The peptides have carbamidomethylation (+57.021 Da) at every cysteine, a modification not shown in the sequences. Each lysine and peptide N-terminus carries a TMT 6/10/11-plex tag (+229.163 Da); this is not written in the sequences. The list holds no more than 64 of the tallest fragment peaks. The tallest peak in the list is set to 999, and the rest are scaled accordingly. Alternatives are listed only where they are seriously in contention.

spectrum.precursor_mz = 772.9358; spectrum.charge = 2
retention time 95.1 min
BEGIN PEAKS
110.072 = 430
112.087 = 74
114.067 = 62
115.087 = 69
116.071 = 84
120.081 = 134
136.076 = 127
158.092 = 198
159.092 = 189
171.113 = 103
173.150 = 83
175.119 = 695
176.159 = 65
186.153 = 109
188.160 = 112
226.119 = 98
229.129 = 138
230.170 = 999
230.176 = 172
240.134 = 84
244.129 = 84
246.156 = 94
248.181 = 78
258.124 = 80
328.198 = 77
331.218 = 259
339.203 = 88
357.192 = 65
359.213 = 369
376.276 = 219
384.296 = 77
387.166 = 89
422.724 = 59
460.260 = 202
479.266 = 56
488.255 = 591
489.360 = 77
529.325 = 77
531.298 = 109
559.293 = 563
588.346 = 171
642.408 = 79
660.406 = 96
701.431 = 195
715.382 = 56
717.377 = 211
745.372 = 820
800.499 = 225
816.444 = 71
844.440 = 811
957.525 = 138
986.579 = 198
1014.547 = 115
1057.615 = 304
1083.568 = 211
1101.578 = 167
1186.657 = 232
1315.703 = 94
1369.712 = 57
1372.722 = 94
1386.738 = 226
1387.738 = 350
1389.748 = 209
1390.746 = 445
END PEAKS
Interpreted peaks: 175.12 [y1+]; 246.16 [y2+]; 588.35 [y6+]; 701.43 [y7+]; 800.50 [y8+]; 986.58 [y9+]; 1057.62 [y10+]; 1186.66 [y11+]; 359.21 [b1+]; 488.26 [b2+]; 559.29 [b3+]; 745.37 [b4+]; 844.44 [b5+]; 957.53 [b6+]; 1014.55 [b7+]; 1101.58 [b8+]; 158.09 [y1-NH3+]; 229.13 [y2-NH3+]; 328.20 [y3-NH3+]; 1083.57 [b8-H2O+]; 331.22 [a1+]; 460.26 [a2+]; 531.30 [a3+]; 717.38 [a4+]; 816.44 [a5+]; 171.11 [int(IG)]; 226.12 [int(GSV-H2O)]; 244.13 [int(GSV)]; 258.12 [int(AW)]; 357.19 [int(AWV)]; 387.17 [int(EAW)]; 112.09 [imm R-NH3]; 159.09 [imm W]; 230.17 [tag ion]
What it could be:
1. EEAWVIGSVVAR (confidence 99%)
Mods: only the fixed ones; Error: +0.6 ppm; Intensity explained: 69%; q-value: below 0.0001; Source protein: Trifunctional purine biosynthetic protein adenosine-3 (GART, P22102); Protein's organism: Homo sapiens; Precursor neutral mass: 1543.857 Da; Stretches of unproven order: none

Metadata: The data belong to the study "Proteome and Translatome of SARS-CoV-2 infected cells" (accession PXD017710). Sample organism: Homo sapiens. Sample details: run type: fraction series; material: cells; fraction: 4. Proteolysis was carried out with trypsin. MS/MS on Q Exactive HF, fragmentation by HCD.